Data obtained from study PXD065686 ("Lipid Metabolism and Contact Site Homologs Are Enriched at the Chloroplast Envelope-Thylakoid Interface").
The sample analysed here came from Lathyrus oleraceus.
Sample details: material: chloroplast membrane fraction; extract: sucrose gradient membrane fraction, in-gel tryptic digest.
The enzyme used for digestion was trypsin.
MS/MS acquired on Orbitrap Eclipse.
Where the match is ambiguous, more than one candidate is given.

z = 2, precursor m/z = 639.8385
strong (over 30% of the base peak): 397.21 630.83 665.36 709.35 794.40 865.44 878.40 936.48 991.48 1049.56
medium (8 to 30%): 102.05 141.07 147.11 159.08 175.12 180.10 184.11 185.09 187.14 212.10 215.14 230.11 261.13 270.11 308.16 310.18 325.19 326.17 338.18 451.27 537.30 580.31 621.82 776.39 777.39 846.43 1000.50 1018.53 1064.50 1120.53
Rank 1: QTIAAEGAGGLYK
Chance of being right: 99%
Close rivals: none in contention
Modified residues: none
Elemental formula: C56H91N15O19
Calculated monoisotopic mass: 1277.6616 Da
Precursor mass error: +0.7 ppm
Matched intensity: 54%
Bond coverage: 8 of 12
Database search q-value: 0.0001
Fragment annotation:
- 936.48: y_10
- 630.83: p-H2O^2+
- 865.44: y_9
- 665.36: y_7
- 794.40: y_8
- 1049.56: y_11
- 397.21: b_4-NH3
- 212.10: b_2-H2O
- 187.14: internal-TI-CO
- 230.11: b_2
- 310.18: y_2
- 325.19: b_3-H2O
- 537.30: y_5
- 326.17: b_3-NH3
- 215.14: internal-TI
- 147.11: y_1
- 102.05: Imm-E
- 776.39: y_8-H2O